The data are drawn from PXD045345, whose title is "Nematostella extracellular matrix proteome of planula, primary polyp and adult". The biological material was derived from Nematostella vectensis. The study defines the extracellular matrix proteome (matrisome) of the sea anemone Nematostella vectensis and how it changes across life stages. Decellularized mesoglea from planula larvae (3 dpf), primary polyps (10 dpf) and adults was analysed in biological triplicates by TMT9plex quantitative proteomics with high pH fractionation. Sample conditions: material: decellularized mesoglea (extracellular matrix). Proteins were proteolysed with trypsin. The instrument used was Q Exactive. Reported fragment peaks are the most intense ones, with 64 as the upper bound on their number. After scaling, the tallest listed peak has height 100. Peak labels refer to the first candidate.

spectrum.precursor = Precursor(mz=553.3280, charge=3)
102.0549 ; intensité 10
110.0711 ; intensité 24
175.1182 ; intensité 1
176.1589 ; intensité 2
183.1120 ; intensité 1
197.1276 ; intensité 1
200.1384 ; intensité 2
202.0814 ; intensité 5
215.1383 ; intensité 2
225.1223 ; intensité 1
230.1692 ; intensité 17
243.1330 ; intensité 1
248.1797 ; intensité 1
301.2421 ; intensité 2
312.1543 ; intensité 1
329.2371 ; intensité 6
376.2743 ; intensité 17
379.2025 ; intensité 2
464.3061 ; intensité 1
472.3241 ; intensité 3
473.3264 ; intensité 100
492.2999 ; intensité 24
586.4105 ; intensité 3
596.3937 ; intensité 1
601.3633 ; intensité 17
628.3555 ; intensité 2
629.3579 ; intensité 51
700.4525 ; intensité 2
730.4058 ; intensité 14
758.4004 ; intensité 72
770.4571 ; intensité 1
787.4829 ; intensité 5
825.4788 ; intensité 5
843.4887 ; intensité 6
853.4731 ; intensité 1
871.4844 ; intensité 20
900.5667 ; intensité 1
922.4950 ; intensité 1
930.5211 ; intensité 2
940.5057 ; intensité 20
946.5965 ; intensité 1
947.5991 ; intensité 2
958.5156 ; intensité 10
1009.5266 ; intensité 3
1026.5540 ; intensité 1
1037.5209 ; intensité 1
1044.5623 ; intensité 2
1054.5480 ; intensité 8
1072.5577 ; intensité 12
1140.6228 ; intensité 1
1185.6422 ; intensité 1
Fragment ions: [(376.2743, "y1 +K[+229.1629]"), (473.3264, "y2 +P"), (586.4105, "y3 +I"), (700.4525, "y4 +N"), (787.4829, "y5 +S"), (900.5667, "y6 +L"), (329.2371, "b1 +[+229.1629]-V"), (492.2999, "b2 +Y"), (629.3579, "b3 +H"), (758.4004, "b4 +E"), (871.4844, "b5 +L"), (958.5156, "b6 +S"), (1072.5577, "b7 +N"), (1185.6422, "b8 +I"), (770.4571, "y5-NH3"), (853.4731, "b5-H2O"), (940.5057, "b6-H2O"), (1054.5480, "b7-H2O"), (301.2421, "a1"), (464.3061, "a2"), (601.3633, "a3"), (730.4058, "a4"), (843.4887, "a5"), (930.5211, "a6"), (1044.5623, "a7"), (202.0814, "int(SN)"), (215.1383, "int(EL-CO)"), (225.1223, "int(EL-H2O)"), (243.1330, "int(EL)"), (102.0549, "imm E"), (110.0711, "imm H"), (230.1692, "tag ion")]
Leading candidate: [+229.1629]-VYHELSNIPK[+229.1629]
Estimated confidence: confident
PTMs: a TMT 6/10/11-plex tag on the N-terminus and a TMT 6/10/11-plex tag on K10; Chemical formula: C71[13C]8H126N16[15N]2O20; Precursor error: +1.0 ppm; Cleavages seen: 9 of 9; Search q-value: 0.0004; Protein: PCI domain-containing protein (NEMVEDRAFT_v1g219029, A7SXG5); Species: Nematostella vectensis; Observed mass: 1656.962 Da; Residues whose order the peaks leave open: none